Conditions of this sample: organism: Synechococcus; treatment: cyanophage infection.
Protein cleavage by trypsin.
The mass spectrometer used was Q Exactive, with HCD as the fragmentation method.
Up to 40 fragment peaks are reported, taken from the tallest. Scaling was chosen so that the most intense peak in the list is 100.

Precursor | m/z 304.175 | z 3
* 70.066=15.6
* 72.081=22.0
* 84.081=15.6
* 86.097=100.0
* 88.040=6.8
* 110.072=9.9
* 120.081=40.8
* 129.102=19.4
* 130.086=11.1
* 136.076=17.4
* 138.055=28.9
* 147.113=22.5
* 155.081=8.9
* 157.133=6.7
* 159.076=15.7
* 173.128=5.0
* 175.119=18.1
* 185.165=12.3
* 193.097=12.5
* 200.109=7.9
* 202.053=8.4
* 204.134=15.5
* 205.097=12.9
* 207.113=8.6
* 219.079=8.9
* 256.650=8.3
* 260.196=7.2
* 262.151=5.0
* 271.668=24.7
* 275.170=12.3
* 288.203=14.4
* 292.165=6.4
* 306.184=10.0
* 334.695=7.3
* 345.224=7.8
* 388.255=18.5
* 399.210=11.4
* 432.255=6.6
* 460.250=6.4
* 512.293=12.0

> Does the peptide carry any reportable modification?
Modifications to report: none.

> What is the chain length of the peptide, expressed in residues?
8 residues in total.

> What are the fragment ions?
175.119 y1, 262.151 y2, 399.210 y3, 200.109 y3++, 512.293 y4, 256.650 y4++, 306.184 y5++, 88.040 a1, 159.076 a2, 72.081 Imm-V, 86.097 Imm-L/I, 110.072 Imm-H

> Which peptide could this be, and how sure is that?
DALVLHSR
How sure: 99%
Other possibilities: none

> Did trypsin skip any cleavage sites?
None present.

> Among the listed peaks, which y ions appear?
y1, y2, y3, y4 and y5.

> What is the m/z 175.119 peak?
At m/z 175.119: y1, corresponding to the last residue (R), charge 1+.